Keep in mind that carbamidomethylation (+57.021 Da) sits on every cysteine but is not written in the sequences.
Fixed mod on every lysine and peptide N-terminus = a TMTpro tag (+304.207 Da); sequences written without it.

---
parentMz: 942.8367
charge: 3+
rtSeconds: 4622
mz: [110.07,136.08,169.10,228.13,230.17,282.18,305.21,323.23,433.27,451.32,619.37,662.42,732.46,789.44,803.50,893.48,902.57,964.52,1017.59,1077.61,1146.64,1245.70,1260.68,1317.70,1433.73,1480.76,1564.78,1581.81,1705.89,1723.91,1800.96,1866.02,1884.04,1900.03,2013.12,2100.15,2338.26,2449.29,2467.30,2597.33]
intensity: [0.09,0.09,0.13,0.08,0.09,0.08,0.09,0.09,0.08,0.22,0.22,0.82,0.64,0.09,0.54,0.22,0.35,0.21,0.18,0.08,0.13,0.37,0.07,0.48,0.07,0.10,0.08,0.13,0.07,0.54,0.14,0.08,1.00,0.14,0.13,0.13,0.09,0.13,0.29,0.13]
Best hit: GASVLAVDENGYTPALACAPNK
Confidence: high
Close rivals: none in contention
Mass error: +0.1 ppm
Matched intensity: 61%
Cleavages seen: 16 of 21
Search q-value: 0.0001
Observed mass: 2825.488 Da
Labelled peaks: 662.42: y(3)+, 732.46: b(5)+, 803.50: b(6)+, 1317.70: b(11)+, 1245.70: y(9)+, 902.57: b(7)+, 619.37: b(4)+, 451.32: y(1)+, 893.48: y(5)+, 964.52: y(6)+, 1017.59: b(8)+, 1146.64: b(9)+, 169.10: internal PA, 1581.81: b(13)+, 1480.76: b(12)+, 136.08: imm(Y), 305.21: tag ion, 1564.78: b(13)-NH3+, 433.27: b(2)+, 1077.61: y(7)+, 282.18: internal PAL, 1260.68: b(10)+

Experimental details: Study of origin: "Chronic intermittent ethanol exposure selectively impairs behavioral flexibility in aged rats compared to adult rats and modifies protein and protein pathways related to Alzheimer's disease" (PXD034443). This one is from Rattus norvegicus. Sample details: material: hippocampus; time: aged (70 weeks old at start); tmt mix: ethanol gavage and water gavage rats; fraction: 3. The digestion used trypsin. The instrument used was Q Exactive HF.